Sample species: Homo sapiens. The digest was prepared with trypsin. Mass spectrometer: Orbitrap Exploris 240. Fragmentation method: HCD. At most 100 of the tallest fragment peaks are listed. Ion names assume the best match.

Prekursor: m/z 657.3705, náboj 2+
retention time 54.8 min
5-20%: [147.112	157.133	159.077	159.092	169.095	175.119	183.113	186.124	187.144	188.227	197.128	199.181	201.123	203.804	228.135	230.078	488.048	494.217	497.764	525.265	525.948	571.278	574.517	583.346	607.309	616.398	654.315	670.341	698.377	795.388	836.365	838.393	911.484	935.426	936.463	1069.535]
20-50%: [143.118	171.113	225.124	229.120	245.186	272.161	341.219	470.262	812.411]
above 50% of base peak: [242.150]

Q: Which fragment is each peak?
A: 143.118 -> internal GL-CO, 159.077 -> internal TG, 171.113 -> internal GL, 183.113 -> internal VT-H2O, 201.123 -> internal VT, 225.124 -> b2-NH3, 228.135 -> internal QV, 229.120 -> internal VE, 230.078 -> internal DN, 242.150 -> b2, 245.186 -> y2, 272.161 -> internal TGL, 341.219 -> b3, 470.262 -> b4, 583.346 -> b5, 698.377 -> b6, 795.388 -> b7-NH3, 812.411 -> b7, 911.484 -> b8

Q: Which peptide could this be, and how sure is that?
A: LQVELDNVTGLL - 0.99

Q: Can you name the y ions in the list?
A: y2.